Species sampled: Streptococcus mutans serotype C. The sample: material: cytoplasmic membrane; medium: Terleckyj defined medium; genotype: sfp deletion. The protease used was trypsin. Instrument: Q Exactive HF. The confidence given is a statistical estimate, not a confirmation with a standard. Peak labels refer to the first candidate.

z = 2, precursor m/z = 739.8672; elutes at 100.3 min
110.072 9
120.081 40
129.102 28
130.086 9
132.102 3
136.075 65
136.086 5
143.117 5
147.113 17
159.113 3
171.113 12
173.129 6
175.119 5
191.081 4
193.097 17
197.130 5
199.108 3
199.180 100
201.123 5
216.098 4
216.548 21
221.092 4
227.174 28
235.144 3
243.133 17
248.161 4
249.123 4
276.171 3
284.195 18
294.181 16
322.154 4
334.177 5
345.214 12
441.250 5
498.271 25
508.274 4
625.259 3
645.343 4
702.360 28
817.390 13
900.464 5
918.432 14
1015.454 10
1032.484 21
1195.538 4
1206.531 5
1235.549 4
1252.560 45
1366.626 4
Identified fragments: 199.180 is a2+ | 136.075 is Imm-Y | 1252.560 is y11+ | 120.081 is Imm-F | 702.360 is y6+ | 227.174 is b2+ | 129.102 is y1-H2O+ | 498.271 is y4+ | 1032.484 is y9+ | 284.195 is b3+ | 193.097 is int(GY-CO) | 147.113 is y1+ | 294.181 is y2+ | 918.432 is y8+ | 817.390 is y7+ | 171.113 is int(IG) | 1015.454 is y9-NH3+ | 130.086 is y1-NH3+ | 143.117 is int(IG-CO) | 334.177 is int(IGY) | 441.250 is y3+ | 1235.549 is y11-NH3+ | 1195.538 is y10+ | 645.343 is y5+ | 216.098 is int(NT) | 221.092 is int(GY) | 276.171 is y2-H2O+
Best hit: LIGYNTDGFGFFK
Confidence: high, 99%
PTMs: none; Theoretical neutral mass: 1477.7242 Da; Bond coverage: 11 of 12; Protein: Shikimate dehydrogenase (NADP(+)) (aroE, Q8DUW3); Protein's organism: Streptococcus mutans; Observed mass: 1477.720 Da; Residues the ladder does not order: none